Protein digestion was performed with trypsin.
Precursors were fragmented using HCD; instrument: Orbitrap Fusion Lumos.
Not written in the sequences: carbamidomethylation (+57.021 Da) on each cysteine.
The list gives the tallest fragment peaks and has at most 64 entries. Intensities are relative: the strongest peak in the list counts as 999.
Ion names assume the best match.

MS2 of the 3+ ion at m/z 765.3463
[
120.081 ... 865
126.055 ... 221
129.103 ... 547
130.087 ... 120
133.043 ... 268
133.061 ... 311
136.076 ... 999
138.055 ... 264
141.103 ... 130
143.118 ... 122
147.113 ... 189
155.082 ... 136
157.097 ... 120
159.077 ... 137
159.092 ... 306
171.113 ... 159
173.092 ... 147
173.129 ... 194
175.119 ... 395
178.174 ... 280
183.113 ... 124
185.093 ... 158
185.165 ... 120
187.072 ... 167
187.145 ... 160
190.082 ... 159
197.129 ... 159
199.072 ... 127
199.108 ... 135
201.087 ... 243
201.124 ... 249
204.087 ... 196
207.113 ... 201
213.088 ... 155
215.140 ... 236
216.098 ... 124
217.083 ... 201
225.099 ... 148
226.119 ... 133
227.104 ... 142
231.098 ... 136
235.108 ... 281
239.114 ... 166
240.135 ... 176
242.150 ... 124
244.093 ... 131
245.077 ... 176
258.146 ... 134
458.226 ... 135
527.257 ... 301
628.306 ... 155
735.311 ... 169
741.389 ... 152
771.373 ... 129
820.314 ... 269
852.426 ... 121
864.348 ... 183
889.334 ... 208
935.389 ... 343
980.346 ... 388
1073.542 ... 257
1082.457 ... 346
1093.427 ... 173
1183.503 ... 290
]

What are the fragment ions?
ion	m/z
y2 +GG	133.061
y3 +G	190.082
y6 +HSL	527.257
y7 +T	628.306
y8 +L	741.389
y11 +GFQ	1073.542
b2 +KE	258.146
b4 +AE	458.226
b7 +SCD	820.314
b8 +C	980.346
b9 +L	1093.427
y9-NH3	852.426
b2-H2O	240.135
Imm-F	120.081
Imm-C(cam)	133.043

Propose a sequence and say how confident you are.
- KEAESCDCLQGFQLTHSLGGG (99%)